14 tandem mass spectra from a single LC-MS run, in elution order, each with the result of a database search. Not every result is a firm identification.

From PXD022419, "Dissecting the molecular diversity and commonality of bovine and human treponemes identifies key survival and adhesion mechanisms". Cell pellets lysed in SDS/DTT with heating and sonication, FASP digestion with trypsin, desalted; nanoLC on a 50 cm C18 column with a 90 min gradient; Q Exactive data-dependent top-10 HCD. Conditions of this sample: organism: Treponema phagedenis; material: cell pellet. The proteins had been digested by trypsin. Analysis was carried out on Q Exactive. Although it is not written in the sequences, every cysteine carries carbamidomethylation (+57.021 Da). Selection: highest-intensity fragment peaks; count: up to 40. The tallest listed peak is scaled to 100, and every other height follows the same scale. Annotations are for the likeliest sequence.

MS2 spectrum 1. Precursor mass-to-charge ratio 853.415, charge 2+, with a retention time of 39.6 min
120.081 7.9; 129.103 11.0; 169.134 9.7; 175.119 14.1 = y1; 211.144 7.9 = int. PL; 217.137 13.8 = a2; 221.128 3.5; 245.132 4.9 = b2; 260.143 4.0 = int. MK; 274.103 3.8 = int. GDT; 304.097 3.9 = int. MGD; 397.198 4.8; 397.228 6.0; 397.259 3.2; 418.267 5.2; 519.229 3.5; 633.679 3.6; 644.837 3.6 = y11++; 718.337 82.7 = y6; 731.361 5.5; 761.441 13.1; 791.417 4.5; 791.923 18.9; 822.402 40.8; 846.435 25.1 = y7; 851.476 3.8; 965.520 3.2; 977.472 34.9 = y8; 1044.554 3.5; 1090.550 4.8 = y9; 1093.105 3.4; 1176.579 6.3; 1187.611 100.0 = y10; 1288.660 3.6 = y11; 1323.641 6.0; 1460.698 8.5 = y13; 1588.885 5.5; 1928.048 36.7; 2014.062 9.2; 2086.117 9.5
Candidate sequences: {"LMGDTPLMKPTETDR with an M+1 precursor": "highly likely"}
Monoisotopic mass: 1703.8222 Da

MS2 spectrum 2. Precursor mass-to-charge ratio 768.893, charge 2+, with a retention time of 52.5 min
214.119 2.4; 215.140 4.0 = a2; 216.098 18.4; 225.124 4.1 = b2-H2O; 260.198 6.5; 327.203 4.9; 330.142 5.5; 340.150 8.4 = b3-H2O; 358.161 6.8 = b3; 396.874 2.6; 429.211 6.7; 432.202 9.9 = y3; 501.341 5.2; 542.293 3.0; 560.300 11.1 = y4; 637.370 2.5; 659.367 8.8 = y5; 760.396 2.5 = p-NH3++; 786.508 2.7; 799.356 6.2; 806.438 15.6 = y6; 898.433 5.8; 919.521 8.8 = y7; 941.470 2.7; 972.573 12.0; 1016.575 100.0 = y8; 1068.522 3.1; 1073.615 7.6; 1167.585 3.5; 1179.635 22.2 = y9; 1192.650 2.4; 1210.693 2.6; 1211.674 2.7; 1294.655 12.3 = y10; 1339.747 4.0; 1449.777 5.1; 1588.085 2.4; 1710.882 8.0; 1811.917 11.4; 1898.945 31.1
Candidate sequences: {"ELDYPLFVKPCR": "highly likely"}
Monoisotopic mass: 1535.7806 Da

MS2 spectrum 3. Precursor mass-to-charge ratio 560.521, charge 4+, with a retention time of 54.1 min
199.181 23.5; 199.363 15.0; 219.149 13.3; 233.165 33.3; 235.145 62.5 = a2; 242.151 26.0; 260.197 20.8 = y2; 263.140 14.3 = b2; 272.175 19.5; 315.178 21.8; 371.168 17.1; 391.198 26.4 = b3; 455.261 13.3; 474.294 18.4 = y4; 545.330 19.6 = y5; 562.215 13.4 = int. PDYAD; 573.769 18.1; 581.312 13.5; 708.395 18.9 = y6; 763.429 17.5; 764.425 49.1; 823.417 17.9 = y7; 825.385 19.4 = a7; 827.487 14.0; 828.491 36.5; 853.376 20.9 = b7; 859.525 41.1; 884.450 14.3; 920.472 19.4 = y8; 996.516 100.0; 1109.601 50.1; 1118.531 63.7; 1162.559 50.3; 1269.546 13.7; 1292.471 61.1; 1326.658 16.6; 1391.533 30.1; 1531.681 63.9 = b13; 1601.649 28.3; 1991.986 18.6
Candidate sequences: {"YVQVVPEVTHEPDYADVIK with a calcium ion in place of two protons (+37.947 Da) (unlocalised)": "highly likely"}

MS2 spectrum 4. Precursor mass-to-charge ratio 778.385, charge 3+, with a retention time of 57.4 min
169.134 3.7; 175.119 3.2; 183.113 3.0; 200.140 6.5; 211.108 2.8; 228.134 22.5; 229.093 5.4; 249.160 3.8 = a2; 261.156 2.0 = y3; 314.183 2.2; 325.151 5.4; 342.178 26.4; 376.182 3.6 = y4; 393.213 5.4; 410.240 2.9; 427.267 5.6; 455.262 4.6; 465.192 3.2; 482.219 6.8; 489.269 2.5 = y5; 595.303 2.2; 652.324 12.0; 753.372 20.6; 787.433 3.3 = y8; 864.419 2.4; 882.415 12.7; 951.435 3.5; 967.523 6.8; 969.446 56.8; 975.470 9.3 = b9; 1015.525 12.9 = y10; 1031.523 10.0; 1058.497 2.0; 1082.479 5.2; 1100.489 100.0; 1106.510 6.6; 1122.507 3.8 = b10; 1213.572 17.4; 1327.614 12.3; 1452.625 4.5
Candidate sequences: {"YLGGAHTFQM(ox)PVPMANIIN(deam)GGK": "about even", "YLGGAHTFQMPVPM(ox)ANIIN(deam)GGK": "less likely"}
The site of the modification is ambiguous.

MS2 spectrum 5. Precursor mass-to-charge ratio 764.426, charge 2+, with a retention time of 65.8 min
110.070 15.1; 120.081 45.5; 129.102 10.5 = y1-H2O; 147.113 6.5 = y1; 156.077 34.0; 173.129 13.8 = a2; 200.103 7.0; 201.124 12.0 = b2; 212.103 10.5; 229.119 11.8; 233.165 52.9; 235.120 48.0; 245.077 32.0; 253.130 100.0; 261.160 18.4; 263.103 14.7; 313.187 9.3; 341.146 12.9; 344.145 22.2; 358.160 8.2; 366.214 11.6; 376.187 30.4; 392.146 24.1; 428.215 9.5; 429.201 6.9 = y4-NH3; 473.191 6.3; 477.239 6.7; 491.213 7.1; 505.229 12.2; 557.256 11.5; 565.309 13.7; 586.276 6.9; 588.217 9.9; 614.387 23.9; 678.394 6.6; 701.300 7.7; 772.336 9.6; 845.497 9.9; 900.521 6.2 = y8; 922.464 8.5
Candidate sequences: {"SLEANIQ(deam)LVLNNAK": "less likely", "SLEANIQLVLN(deam)NAK": "less likely", "SLEANIQLVLNN(deam)AK": "less likely"}
The site of the modification is ambiguous.

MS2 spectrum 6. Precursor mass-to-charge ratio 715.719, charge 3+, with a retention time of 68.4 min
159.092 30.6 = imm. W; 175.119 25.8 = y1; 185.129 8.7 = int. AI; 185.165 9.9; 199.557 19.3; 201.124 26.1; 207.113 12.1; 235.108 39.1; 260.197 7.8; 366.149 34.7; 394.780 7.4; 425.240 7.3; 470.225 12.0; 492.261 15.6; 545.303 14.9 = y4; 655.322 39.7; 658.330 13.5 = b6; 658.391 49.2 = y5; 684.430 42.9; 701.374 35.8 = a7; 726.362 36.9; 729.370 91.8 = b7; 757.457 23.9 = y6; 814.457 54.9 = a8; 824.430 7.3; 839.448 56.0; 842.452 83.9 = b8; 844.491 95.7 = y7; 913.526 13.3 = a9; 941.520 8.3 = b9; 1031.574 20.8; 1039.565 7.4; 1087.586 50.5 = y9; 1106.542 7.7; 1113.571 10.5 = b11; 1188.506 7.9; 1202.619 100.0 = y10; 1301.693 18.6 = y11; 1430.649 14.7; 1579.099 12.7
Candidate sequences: {"ADRFPAAIVN(deam)GWSVLQIER with an M+2 precursor": "highly likely"}
Monoisotopic mass: 2142.1222 Da

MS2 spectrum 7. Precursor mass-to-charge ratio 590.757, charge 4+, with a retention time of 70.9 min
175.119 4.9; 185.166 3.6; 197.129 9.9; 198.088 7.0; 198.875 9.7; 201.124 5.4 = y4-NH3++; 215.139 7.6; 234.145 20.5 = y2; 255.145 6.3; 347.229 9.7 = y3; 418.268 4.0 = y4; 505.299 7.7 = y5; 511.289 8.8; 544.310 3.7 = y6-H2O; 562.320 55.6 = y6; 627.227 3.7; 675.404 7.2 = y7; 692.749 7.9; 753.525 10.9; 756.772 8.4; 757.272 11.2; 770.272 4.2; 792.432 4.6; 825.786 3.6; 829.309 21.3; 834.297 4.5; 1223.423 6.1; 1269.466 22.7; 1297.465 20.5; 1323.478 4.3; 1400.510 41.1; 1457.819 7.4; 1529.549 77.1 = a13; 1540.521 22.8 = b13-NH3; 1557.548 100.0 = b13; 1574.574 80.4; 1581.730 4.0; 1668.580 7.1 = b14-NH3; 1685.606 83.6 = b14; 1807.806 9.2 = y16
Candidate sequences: {"GNYSMPGYFQNMEQIGSALSK plus a calcium ion in place of two protons (+37.947 Da), site not determined": "about even"}

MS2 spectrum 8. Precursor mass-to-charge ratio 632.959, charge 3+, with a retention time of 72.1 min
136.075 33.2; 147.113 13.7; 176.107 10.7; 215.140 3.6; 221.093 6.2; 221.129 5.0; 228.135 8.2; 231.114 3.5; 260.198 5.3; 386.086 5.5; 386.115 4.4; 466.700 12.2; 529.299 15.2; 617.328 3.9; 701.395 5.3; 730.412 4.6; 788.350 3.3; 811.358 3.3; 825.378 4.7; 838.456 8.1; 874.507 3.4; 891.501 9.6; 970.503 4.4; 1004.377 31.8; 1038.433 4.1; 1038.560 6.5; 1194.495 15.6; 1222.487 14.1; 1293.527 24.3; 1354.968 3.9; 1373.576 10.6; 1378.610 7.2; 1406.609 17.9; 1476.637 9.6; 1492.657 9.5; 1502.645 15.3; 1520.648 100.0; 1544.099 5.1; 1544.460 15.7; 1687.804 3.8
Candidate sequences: no reliable match

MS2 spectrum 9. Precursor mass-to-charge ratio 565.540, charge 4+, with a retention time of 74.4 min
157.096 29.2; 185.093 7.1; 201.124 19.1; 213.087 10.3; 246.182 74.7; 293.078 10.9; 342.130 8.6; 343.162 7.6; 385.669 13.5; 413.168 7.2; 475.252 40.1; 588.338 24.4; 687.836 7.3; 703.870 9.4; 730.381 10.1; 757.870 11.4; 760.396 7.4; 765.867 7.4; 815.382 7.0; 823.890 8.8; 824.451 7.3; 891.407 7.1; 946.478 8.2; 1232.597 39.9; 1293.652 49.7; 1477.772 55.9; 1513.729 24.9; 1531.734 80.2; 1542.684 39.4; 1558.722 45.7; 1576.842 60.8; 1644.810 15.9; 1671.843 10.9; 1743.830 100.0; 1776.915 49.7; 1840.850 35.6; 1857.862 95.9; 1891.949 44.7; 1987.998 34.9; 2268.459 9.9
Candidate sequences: no confident match

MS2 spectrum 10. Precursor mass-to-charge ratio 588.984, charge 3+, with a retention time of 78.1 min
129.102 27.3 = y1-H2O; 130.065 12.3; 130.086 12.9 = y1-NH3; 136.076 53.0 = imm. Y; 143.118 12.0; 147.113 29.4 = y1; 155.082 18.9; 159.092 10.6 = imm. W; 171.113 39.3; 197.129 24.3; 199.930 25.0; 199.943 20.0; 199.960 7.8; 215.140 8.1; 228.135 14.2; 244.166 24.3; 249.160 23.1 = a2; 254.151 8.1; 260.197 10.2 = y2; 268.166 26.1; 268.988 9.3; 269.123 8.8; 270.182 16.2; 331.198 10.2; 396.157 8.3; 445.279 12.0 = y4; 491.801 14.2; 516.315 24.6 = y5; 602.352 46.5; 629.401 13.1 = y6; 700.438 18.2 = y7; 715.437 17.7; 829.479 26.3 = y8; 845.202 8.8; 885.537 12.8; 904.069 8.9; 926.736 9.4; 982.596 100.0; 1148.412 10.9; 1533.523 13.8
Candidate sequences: {"LYNSGWTIEAIANALK with an M+1 precursor": "highly likely"}
Monoisotopic mass: 1762.9254 Da

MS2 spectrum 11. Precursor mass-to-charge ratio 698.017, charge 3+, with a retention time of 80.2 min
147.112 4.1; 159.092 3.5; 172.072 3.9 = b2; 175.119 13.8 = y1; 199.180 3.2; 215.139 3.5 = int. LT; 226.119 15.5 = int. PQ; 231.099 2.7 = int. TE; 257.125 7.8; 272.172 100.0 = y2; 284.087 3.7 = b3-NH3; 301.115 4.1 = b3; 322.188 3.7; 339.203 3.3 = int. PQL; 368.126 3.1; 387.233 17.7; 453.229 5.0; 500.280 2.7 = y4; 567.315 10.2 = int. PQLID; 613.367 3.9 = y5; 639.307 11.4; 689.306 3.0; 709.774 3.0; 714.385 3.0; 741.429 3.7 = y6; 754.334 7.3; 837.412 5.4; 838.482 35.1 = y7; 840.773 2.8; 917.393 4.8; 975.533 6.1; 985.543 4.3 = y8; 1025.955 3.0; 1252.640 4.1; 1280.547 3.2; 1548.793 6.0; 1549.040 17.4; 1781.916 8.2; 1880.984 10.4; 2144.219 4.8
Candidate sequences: {"GNEM(ox)TDVLTEFPQLIDPR with an M+1 precursor": "highly likely"}
Monoisotopic mass: 2089.9990 Da

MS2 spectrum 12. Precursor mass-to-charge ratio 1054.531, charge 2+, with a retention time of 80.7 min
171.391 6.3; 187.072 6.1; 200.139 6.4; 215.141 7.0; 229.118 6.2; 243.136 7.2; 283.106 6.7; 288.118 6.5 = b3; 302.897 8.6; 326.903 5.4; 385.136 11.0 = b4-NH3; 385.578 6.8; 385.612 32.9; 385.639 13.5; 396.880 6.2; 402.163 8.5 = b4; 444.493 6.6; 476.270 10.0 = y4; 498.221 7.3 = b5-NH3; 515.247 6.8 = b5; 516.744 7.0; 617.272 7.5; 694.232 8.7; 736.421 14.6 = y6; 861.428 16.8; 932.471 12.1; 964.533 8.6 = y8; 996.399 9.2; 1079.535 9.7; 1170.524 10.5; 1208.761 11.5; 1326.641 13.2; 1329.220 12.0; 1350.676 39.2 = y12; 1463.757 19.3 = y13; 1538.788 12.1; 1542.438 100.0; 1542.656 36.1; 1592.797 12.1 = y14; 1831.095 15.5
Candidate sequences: {"TGENIELGEEAEVFLTDLK with an M+1 precursor": "highly likely"}
Monoisotopic mass: 2106.0368 Da

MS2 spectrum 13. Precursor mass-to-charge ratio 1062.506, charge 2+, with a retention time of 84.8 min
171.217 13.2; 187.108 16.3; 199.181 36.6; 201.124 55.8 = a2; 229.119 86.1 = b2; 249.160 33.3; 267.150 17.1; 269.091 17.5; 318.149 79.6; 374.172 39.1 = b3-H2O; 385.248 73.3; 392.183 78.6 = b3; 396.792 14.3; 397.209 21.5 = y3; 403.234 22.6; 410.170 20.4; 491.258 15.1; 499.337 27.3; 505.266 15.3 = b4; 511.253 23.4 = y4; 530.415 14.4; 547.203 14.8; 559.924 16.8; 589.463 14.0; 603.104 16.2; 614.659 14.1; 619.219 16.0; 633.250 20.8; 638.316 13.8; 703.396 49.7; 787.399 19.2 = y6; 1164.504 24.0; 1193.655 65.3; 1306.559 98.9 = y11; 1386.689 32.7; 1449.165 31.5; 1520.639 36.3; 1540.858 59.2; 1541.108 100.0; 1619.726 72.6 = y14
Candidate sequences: {"EVYIVDVSGEMDLYNSYK": "highly likely"}
Monoisotopic mass: 2122.9769 Da

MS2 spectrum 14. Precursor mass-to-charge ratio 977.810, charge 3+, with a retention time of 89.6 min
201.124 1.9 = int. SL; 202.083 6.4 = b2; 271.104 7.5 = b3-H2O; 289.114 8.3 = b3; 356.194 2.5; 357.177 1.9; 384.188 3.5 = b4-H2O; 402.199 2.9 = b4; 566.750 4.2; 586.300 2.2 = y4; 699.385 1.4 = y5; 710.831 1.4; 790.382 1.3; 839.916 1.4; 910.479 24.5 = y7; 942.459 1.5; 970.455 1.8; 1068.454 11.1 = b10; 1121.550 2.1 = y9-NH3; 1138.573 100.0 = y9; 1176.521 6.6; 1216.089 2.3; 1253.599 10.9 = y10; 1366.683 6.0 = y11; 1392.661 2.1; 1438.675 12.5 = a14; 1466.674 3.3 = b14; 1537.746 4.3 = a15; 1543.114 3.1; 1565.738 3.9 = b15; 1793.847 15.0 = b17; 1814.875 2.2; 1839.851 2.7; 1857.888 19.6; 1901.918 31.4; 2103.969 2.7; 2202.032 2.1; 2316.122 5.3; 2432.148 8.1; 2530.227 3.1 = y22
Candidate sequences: {"SNSLDDLVSDPSTLVLDPMPNLYFTR with a sodium ion in place of a proton (+21.982 Da) (unlocalised)": "about even"}